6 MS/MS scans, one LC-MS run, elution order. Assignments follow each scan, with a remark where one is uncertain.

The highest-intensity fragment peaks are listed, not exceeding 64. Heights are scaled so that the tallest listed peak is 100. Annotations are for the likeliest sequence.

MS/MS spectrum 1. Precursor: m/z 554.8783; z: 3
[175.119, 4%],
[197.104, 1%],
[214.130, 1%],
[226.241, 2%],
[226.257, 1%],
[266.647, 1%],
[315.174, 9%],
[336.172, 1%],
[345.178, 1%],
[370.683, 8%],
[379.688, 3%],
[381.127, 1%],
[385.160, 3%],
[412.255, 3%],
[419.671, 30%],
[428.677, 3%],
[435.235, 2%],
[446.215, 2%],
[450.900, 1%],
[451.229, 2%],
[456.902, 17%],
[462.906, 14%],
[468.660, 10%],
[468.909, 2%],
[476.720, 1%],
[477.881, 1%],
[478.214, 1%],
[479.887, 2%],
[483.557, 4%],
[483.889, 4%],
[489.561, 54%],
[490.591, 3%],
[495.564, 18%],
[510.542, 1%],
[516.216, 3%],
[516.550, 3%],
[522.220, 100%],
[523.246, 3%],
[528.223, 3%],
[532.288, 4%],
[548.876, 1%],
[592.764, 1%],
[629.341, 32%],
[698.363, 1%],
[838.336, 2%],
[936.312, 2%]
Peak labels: 175.119 y1; 197.104 b2-17; 214.130 b2; 266.647 y4^2+; 315.174 y5^2+; 381.127 b3; 385.160 b6-98^2+; 435.235 y3; 446.215 b4-98; 468.660 b7-98^2+; 476.720 y7^2+; 522.220 precursor-98^3+; 532.288 y4; 548.876 precursor-18^3+; 592.764 y9-98^2+; 629.341 y5; 698.363 y6-98; 936.312 b7-98
Putative peptide: GRS[Phospho]YS[Phospho]RS[Phospho]PPPYR, probable
Modified residues: phosphorylation on S3, phosphorylation on S5 and phosphorylation on S7
Chemical formula: C62H98N21O27P3
Backbone bonds with an ion: 7 of 11

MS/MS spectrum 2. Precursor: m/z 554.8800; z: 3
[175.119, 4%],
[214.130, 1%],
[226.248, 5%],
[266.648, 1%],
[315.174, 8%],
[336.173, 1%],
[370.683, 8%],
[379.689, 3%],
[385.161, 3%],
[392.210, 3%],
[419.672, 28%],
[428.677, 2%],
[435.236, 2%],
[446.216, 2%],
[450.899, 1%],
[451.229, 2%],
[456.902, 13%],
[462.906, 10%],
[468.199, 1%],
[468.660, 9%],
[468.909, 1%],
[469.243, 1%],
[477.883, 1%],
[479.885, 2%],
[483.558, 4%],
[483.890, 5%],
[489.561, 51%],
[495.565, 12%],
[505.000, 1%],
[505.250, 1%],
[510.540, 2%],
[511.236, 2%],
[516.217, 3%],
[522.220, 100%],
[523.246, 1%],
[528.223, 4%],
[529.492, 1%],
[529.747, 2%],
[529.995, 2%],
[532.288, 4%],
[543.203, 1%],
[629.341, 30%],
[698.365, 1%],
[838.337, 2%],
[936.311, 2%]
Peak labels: 175.119 y1; 214.130 b2; 266.648 y4^2+; 315.174 y5^2+; 385.161 b6-98^2+; 435.236 y3; 446.216 b4-98; 468.660 b7-98^2+; 511.236 y8-98^2+; 522.220 precursor-98^3+; 532.288 y4; 629.341 y5; 698.365 y6-98; 936.311 b7-98
Putative peptide: GRS[Phospho]YS[Phospho]RS[Phospho]PPPYR, probable or GRSY[Phospho]S[Phospho]RS[Phospho]PPPYR, outside chance
Same sequence; the site is what is uncertain.
Modified residues: phosphorylation on S3, phosphorylation on S5 and phosphorylation on S7
Chemical formula: C62H98N21O27P3
Backbone bonds with an ion: 5 of 11

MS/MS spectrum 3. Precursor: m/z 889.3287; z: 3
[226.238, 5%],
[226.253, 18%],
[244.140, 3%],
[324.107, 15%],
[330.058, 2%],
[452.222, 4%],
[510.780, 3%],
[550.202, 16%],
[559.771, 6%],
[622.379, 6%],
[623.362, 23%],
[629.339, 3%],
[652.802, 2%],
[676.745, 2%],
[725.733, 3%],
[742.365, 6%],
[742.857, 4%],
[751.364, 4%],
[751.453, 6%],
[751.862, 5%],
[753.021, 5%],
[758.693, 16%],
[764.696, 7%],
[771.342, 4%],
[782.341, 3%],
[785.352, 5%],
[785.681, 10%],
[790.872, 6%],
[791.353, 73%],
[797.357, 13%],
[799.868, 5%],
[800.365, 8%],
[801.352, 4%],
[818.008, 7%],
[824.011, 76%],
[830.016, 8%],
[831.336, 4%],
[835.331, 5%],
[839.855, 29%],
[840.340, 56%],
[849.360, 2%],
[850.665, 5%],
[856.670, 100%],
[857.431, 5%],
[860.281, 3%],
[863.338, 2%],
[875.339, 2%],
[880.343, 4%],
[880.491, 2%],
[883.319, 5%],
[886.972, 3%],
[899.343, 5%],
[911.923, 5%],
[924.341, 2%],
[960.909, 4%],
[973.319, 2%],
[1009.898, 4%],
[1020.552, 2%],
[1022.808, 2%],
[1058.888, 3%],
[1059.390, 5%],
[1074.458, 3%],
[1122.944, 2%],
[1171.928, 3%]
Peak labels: 324.107 b2; 452.222 b4-98; 510.780 y9-98^2+; 550.202 b4; 559.771 y9^2+; 623.362 y5; 652.802 y11^2+; 725.733 b12-98^2+; 751.453 y6; 801.352 b7-98; 835.331 y14-98^2+; 856.670 precursor-98^3+; 880.491 y7; 883.319 precursor-18^3+; 899.343 b7; 973.319 b16-98^2+; 1009.898 y17-98^2+; 1020.552 y9-98; 1058.888 y17^2+; 1059.390 y17^2+ M+1; 1122.944 y19-98^2+; 1171.928 y19^2+
Putative peptide: RS[Phospho]PEPHDS[Phospho]S[Phospho]EADS[Phospho]AEKPTHIR, probable
Modified residues: phosphorylation on S2, phosphorylation on S8, phosphorylation on S9 and phosphorylation on S13
Chemical formula: C96H156N32O49P4
Backbone bonds with an ion: 8 of 20

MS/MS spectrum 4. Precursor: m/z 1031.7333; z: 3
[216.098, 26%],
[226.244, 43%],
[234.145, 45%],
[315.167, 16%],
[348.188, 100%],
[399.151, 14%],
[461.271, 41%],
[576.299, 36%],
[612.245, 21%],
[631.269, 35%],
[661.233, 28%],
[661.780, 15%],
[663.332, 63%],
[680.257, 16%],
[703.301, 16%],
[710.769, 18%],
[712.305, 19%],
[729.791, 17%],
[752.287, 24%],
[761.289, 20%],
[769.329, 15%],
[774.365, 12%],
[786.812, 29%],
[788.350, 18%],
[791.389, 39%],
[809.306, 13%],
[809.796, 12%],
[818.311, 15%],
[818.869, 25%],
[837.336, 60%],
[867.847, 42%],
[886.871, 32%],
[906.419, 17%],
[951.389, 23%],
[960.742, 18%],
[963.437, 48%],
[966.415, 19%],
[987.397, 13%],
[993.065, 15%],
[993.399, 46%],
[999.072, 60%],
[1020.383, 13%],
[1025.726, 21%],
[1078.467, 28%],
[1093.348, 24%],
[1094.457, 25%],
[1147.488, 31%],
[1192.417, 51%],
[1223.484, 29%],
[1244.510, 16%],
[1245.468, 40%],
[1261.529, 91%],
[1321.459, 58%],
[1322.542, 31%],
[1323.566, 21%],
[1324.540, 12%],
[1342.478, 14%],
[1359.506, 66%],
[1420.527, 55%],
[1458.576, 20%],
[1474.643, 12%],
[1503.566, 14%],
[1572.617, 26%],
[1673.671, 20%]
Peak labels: 216.098 internal TN; 234.145 y2; 315.167 internal VTN; 348.188 y3; 399.151 b4-98; 461.271 y4; 576.299 y5; 612.245 b11-98^2+; 631.269 y12-98^2+; 661.233 b11^2+; 661.780 b12-98^2+; 663.332 y6; 680.257 y12^2+; 710.769 b12^2+; 712.305 b13-98^2+; 729.791 y13^2+; 752.287 b13-18^2+; 761.289 b13^2+; 769.329 b14-98^2+; 774.365 y7-17; 786.812 y14^2+; 788.350 y15-98^2+; 791.389 y7; 809.306 b14-18^2+; 809.796 b14-17^2+; 818.311 b14^2+; 837.336 y15^2+; 867.847 b15^2+; 886.871 y16^2+; 906.419 y8; 951.389 y17^2+; 963.437 y9; 999.072 precursor-98^3+; 1025.726 precursor-18^3+; 1078.467 y10; 1093.348 b9; 1147.488 y11-98; 1192.417 b10; 1223.484 b11-98; 1245.468 y11; 1261.529 y12-98; 1321.459 b11; 1322.542 b12-98; 1342.478 y12-17; 1359.506 y12; 1420.527 b12; 1458.576 y13; 1474.643 y14-98; 1503.566 b13-18; 1572.617 y14; 1673.671 y15
Putative peptide: AES[Phospho]ETGT[Phospho]KEVEVTNVNS[Phospho]DGDQSDINSK, uncertain or AES[Phospho]ET[Phospho]GTKEVEVTNVNS[Phospho]DGDQSDINSK, outside chance or AESET[Phospho]GT[Phospho]KEVEVTNVNS[Phospho]DGDQSDINSK, outside chance
Same sequence; the site is what is uncertain.

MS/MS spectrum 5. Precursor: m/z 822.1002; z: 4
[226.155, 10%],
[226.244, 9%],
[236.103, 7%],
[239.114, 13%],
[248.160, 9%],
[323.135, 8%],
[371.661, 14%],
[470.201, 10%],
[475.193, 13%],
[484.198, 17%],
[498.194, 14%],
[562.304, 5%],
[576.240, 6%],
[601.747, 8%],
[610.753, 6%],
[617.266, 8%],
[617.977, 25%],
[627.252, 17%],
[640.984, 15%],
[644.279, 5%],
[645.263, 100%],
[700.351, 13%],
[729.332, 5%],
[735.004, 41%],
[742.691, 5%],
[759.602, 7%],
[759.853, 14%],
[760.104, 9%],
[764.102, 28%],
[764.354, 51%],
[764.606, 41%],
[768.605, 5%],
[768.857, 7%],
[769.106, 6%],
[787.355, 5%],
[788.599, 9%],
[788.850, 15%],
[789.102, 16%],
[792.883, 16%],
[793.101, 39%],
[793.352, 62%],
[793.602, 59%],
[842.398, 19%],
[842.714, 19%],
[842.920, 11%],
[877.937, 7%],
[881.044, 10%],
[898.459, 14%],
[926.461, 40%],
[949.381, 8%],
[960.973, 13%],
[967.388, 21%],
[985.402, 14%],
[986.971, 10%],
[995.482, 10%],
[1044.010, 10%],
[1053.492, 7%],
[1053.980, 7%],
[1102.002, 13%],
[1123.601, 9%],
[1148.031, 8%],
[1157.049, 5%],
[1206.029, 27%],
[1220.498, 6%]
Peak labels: 239.114 b2; 248.160 y2; 323.135 b6^2+; 371.661 b7^2+; 470.201 a5; 498.194 b5; 562.304 y10^2+; 617.266 a6; 617.977 y17^3+; 627.252 b6-18; 645.263 b6; 700.351 y6; 735.004 y20^3+; 792.883 y14^2+; 877.937 y16^2+; 881.044 y24^3+; 898.459 y8; 926.461 y17^2+; 960.973 y18-98^2+; 985.402 b10-98; 1102.002 y20^2+; 1123.601 y10
Putative peptide: HTSN[Deamidated]GFPS[Phospho]SSPSS[Phospho]PAVM[Oxidation]EGQPKPTPPEETK, probable
Modified residues: deamidation on N4, phosphorylation on S8, phosphorylation on S13 and oxidation on M17
Chemical formula: C133H207N35O56P2S
Backbone bonds with an ion: 12 of 29

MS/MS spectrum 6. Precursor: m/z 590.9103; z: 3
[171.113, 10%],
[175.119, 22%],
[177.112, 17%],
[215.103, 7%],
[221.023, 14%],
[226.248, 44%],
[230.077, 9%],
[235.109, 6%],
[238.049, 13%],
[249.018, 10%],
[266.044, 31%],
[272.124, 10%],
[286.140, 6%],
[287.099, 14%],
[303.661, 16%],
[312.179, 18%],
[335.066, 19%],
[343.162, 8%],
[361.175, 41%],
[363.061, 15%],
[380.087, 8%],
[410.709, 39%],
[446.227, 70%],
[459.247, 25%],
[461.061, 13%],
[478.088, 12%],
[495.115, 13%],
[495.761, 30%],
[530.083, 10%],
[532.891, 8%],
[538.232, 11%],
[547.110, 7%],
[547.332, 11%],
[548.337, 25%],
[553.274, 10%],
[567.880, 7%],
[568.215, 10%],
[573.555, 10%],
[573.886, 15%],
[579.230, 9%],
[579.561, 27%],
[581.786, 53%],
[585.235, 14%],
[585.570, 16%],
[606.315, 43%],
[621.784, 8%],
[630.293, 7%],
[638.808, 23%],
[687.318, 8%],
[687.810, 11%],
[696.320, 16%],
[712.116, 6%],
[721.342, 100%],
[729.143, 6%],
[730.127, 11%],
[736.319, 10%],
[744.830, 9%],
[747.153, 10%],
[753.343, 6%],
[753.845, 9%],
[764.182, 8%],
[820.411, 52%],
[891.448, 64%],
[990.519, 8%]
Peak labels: 171.113 internal VA; 175.119 y1; 215.103 internal DV; 230.077 internal ND; 238.049 a2; 249.018 b2-17; 266.044 b2; 272.124 internal GDV; 286.140 internal DVA; 287.099 internal DNG; 303.661 y4^2+; 312.179 y2; 343.162 internal GDVA; 361.175 y5^2+; 363.061 b3-17; 380.087 b3; 410.709 y6^2+; 446.227 y7^2+; 459.247 y3; 478.088 b4-17; 495.115 b4; 495.761 y8^2+; 553.274 y9^2+; 581.786 y10^2+; 585.235 precursor-17^3+; 585.570 precursor-17^3+ M+1; 606.315 y4; 630.293 y11-17^2+; 638.808 y11^2+; 687.318 y12-18^2+; 687.810 y12-17^2+; 696.320 y12^2+; 721.342 y5; 744.830 y13-17^2+; 753.343 y13^2+; 753.845 y13^2+ M+1; 764.182 b7-17; 820.411 y6; 891.448 y7; 990.519 y8
Putative peptide: C[Trioxidation]NNDNGDVAVDFFHR, probable
Modified residues: trioxidation on C1
Chemical formula: C72H103N23O28S
Backbone bonds with an ion: 13 of 14

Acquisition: Sampled organism(s): Arabidopsis thaliana. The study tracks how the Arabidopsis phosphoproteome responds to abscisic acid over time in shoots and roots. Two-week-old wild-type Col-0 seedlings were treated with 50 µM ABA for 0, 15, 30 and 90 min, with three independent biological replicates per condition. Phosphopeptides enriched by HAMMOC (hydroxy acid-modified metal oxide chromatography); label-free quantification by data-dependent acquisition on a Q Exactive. Proteins were digested with trypsin. The peptide ions were fragmented by HCD; the mass spectrometer was Q Exactive.